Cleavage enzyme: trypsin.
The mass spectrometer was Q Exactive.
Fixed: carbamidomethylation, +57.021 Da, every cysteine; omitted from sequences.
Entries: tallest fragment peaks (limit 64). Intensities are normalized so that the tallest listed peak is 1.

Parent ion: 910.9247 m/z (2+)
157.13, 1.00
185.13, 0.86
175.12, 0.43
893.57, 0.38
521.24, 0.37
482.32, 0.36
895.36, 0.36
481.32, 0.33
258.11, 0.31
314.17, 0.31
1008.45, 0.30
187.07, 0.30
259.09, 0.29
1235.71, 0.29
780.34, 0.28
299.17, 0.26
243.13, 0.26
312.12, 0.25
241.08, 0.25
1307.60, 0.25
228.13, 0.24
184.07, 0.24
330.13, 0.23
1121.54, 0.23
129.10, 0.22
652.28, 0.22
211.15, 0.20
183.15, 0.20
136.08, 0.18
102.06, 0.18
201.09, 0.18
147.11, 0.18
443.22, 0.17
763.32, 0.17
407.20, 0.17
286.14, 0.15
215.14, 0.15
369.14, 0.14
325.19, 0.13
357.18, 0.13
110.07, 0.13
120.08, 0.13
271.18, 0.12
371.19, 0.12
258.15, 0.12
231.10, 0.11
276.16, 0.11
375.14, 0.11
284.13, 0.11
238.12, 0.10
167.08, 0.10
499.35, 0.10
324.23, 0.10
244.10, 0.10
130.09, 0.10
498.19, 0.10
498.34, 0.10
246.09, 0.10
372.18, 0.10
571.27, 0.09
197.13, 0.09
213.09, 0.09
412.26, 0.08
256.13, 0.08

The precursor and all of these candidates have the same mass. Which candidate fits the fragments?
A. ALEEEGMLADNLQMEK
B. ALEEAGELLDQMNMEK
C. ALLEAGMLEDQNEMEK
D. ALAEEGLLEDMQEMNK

ALEEAGELLDQMNMEK, option B. Compare the matched b and y ions: 6 for A, 14 for B, 4 for C and 7 for D.

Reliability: 0.99
Explained peaks: y1+ 147.11, y2+ 276.16, y3+ 407.20, y4+ 521.24, y5+ 652.28, y6+ 780.34, y7+ 895.36, y8+ 1008.45, y9+ 1121.54, y11+ 1307.60, b2+ 185.13, b3+ 314.17, b4+ 443.22, b6+ 571.27, y1-H2O+ 129.10, y1-NH3+ 130.09, y2-H2O+ 258.15, y6-NH3+ 763.32, a2+ 157.13, EAG internal 258.11, EEA-H2O internal 312.12, EEA internal 330.13, LDQ internal 357.18, AGEL internal 371.19, DQM internal 375.14, imm E 102.06